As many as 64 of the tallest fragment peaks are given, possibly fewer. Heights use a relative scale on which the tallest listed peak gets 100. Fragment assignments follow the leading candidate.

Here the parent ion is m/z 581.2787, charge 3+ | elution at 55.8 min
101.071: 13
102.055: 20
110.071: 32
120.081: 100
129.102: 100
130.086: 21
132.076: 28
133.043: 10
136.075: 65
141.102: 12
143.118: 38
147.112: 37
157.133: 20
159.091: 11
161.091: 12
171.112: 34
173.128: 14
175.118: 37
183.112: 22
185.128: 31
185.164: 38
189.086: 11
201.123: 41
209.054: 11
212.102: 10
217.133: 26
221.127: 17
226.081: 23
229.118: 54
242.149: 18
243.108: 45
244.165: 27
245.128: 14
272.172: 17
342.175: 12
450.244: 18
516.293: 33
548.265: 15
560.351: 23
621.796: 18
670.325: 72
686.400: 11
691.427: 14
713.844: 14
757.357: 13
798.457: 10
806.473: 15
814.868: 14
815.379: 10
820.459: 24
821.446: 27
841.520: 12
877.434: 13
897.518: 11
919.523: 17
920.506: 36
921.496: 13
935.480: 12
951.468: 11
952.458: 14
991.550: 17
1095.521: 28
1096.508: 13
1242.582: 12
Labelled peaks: {"y1 +R": 175.118, "y3 +FQ": 450.244, "y5 +LK": 691.427, "y8 +C[+57.0215]ED": 1095.521, "y8++": 548.265, "y9 +F": 1242.582, "y9++": 621.796, "y10++ +P": 670.325, "y11++ +S": 713.844, "y12++ +S": 757.357, "y13++ +D": 814.868, "b2 +ID": 229.118, "a2": 201.123, "immonium Q": 101.071, "immonium E": 102.055, "immonium F": 120.081, "immonium C(cam)": 133.043}
Sequences that fit:
- IDSSPFC[+57.0215]EDLKFQR - 99%
Modified residues: carbamidomethylation on C7
Precursor error: +0.1 ppm
Explained intensity: 32%
Cleavages seen: 9 of 13
Observed mass: 1740.814 Da

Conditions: The specimen is from Homo sapiens. Conditions of this sample: material: ejaculated spermatozoa. The fragments were produced by HCD.